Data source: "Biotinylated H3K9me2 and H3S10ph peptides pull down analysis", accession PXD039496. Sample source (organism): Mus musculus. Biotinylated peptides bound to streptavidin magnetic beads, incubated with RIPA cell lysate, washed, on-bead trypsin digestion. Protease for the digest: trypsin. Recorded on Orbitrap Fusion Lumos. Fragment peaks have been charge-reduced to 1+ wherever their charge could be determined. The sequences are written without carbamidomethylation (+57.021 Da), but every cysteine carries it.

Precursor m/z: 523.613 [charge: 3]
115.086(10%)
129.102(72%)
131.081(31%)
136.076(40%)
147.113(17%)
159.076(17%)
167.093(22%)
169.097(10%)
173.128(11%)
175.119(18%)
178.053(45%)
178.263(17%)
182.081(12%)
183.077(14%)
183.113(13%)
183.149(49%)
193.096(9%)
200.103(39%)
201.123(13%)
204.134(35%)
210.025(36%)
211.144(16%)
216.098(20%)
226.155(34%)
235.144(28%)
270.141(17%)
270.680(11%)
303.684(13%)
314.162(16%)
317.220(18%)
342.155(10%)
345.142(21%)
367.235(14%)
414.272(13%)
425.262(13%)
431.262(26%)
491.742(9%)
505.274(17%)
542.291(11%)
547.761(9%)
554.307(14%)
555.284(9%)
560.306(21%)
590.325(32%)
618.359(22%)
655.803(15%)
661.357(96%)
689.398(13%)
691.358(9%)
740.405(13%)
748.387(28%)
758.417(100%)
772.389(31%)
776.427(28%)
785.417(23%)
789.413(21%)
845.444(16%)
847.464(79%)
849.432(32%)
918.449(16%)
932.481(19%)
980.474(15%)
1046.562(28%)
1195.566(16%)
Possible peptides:
1. PKPISQEQTENLGK, probability 99%
PTMs: none
Chemical formula: C67H113N19O24
Explained intensity: 28%
Backbone bonds with an ion: 9 of 13
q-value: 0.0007
Protein: Ubiquitin carboxyl-terminal hydrolase 26 (Usp26, Q99MX1)
Position in protein: 689-702
Organism: Mus musculus
Measured neutral mass: 1567.817 Da
Assigned peaks: {"147.113": "y1", "204.134": "y2", "317.220": "y3", "431.262": "y4", "560.306": "y5", "661.357": "y6", "789.413": "y7", "918.449": "y8", "226.155": "b2", "505.274": "b9++", "129.102": "y1-H2O", "542.291": "y5-H2O", "772.389": "y7-NH3", "345.142": "int. SQE"}